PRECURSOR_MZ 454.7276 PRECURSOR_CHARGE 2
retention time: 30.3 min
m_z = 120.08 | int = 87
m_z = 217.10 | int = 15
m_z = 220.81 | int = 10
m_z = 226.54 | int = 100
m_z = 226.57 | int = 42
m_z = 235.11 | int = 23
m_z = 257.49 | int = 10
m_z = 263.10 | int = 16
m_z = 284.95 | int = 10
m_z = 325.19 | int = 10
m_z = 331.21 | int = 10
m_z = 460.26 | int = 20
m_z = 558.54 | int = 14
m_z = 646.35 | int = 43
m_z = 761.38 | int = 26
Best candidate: FDSVEVGR
Probability: 99%
Lower-ranked matches: none
Modifications: none; Calculated monoisotopic mass: 907.4399 Da; Error: +0.8 ppm; Intensity explained: 52%; Bond coverage: 4 of 7; Protein match: Monosaccharide ABC transporter substrate-binding protein, CUT2 family (SAMN02745226_00333, A0A1M7RY77); Taxon: Fervidobacterium gondwanense; Neutral mass: 907.441 Da
Fragment ions:
* 120.08 = imm. F
* 235.11 = a2
* 263.10 = b2
* 331.21 = y3
* 460.26 = y4
* 646.35 = y6
* 761.38 = y7

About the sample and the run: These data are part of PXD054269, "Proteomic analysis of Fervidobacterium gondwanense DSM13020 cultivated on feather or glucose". The specimen is from Fervidobacterium gondwanense DSM 13020. Protease for the digest: trypsin. The measurements were made on Orbitrap Exploris 480.